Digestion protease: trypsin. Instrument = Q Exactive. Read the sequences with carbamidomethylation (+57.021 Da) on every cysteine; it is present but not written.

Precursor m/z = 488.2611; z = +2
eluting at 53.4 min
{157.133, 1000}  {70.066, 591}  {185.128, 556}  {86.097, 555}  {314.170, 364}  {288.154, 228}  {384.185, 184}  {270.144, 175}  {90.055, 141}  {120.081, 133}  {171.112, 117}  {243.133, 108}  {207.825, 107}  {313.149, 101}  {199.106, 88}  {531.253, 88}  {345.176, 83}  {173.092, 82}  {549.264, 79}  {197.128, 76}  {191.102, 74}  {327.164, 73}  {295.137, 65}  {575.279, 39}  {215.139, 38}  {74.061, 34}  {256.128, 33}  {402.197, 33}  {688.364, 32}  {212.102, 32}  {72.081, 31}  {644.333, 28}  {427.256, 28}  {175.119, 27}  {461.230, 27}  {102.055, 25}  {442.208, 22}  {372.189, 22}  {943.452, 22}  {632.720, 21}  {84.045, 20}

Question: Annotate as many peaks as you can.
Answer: 90.055 y1 | 191.102 y2 | 288.154 y3 | 345.176 y4 | 402.197 y5 | 549.264 y6 | 185.128 b2 | 314.170 b3 | 427.256 b4 | 688.364 b7 | 173.092 y2-H2O | 270.144 y3-H2O | 327.164 y4-H2O | 384.185 y5-H2O | 531.253 y6-H2O | 644.333 y7-H2O | 157.133 a2 | 171.112 PT-CO internal | 199.106 PT internal | 212.102 GGP internal | 215.139 IE-CO internal | 243.133 IE internal | 256.128 GPT internal | 313.149 GGPT internal | 70.066 imm P | 74.061 imm T | 84.045 imm E-H2O | 86.097 imm L/I | 102.055 imm E | 120.081 imm F

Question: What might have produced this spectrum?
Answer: {"AIEIFGGPTA": "99%"}